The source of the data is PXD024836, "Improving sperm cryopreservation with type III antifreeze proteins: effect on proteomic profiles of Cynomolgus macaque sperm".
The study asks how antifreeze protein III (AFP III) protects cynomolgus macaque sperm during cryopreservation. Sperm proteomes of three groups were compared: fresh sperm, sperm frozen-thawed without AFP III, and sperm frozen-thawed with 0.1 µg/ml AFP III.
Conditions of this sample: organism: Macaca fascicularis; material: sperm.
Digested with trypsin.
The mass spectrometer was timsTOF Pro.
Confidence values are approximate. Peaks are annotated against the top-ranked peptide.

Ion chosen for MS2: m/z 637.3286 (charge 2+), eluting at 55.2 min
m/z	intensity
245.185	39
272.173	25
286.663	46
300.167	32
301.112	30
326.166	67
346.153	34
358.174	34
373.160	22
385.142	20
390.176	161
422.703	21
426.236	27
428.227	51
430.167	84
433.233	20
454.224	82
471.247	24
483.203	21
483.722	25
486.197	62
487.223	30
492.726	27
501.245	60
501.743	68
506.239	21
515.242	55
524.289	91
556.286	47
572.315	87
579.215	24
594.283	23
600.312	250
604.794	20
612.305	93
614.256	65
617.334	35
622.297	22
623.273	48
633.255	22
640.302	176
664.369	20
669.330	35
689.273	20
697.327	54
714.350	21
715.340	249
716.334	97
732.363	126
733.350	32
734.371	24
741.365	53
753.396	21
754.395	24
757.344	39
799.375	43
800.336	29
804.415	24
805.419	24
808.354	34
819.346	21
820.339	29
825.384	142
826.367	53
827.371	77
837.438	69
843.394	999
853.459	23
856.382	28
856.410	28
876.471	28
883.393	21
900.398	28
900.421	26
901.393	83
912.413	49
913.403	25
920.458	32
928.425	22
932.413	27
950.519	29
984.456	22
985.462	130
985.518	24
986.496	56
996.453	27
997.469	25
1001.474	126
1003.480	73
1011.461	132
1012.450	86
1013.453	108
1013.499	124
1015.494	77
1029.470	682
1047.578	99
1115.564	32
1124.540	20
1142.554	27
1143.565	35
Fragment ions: 245.185 y2 | 272.173 int. WI-CO | 300.167 int. WI | 326.166 int. PID | 358.174 b6++ | 390.176 b3 | 428.227 int. QWI | 430.167 int. DQW | 454.224 int. PIDQ | 486.197 int. C(cam)PID | 487.223 b4 | 506.239 b8-H2O++ | 515.242 b8++ | 572.315 a5 | 600.312 b5 | 640.302 int. PIDQW | 697.327 b6-H2O | 715.340 b6 | 825.384 b7-H2O | 826.367 b7-NH3 | 843.394 b7 | 1001.474 a8 | 1011.461 b8-H2O | 1012.450 b8-NH3 | 1013.453 b8-NH3 13C | 1029.470 b8 | 1124.540 b9-H2O | 1142.554 b9 | 1143.565 b9 13C
Suggested sequence: KTC(cam)PIDQWIL
Chance of being right: 99%
Mods: carbamidomethylation on C3 | Monoisotopic mass: 1272.6536 Da | Mass error: -8.6 ppm | Backbone bonds with an ion: 7 of 9 | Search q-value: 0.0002 | Observed mass: 1272.643 Da